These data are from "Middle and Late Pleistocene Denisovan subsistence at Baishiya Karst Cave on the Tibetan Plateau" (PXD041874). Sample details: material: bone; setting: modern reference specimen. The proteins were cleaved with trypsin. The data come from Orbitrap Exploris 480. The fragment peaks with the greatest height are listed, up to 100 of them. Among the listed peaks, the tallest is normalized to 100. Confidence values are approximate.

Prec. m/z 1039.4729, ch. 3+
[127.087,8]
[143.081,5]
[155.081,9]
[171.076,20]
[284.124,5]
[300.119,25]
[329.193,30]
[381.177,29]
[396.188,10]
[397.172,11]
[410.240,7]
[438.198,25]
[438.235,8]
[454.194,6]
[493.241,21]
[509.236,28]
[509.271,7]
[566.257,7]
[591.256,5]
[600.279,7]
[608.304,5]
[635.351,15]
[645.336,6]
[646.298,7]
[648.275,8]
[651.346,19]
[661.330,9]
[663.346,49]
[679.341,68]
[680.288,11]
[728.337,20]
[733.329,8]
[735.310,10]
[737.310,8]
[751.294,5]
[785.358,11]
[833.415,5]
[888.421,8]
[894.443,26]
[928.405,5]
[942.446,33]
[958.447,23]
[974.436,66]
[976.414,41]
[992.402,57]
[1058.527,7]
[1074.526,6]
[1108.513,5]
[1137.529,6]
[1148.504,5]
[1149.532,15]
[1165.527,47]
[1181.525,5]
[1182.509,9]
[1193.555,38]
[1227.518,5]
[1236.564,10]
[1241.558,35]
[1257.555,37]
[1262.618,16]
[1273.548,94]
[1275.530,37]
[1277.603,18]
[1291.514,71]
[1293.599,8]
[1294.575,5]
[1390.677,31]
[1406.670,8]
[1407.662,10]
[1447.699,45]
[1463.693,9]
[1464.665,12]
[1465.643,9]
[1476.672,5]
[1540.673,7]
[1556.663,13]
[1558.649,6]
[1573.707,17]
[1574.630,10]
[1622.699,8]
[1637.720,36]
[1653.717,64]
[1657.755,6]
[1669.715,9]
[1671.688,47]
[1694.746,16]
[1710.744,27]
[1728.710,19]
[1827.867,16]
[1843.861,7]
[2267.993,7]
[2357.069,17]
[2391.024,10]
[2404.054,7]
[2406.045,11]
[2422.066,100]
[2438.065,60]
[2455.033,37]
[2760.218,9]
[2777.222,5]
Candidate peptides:
1. GLP[+15.9949]GPP[+15.9949]GAPGPQGFQGP[+15.9949]PGEP[+15.9949]GEP[+15.9949]GASGP[+15.9949]M[+15.9949]GPR (unlikely, 10%)
2. GLP[+15.9949]GPP[+15.9949]GAPGPQGFQGPP[+15.9949]GEP[+15.9949]GEP[+15.9949]GASGP[+15.9949]M[+15.9949]GPR (unlikely, 10%)
3. GLP[+15.9949]GPP[+15.9949]GAP[+15.9949]GPQGFQGPPGEP[+15.9949]GEP[+15.9949]GASGP[+15.9949]M[+15.9949]GPR (unlikely, 5%)
4. another sequence or form (likely, 75%)
Precursor neutral mass: 3115.397 Da
Peaks accounted for (first sequence): y13 1273.548 | b8 679.341 | y10 974.436 | y25 2438.065 | b16 1447.699 | b15 1390.677 | y3 329.193 | internal P[+15.9949]GPP[+15.9949] 381.177 | internal P[+15.9949]GPP[+15.9949]GA 509.236 | internal P[+15.9949]GPP[+15.9949]G 438.198 | internal GEP[+15.9949] 300.119 | internal PP[+15.9949]GAPG 493.241 | a8 651.346 | b14 1262.618 | y16 1556.663 | internal P[+15.9949]PGE 397.172 | internal QGP[+15.9949]P 396.188 | y17 1669.715 | b8-H2O 661.330 | y7 733.329 | b5 438.235 | y6 646.298 | a5 410.240 | b20 1843.861 | b12 1058.527 | internal PGEP[+15.9949]G 454.194 | b10 833.415 | internal PGE 284.124 | b7 608.304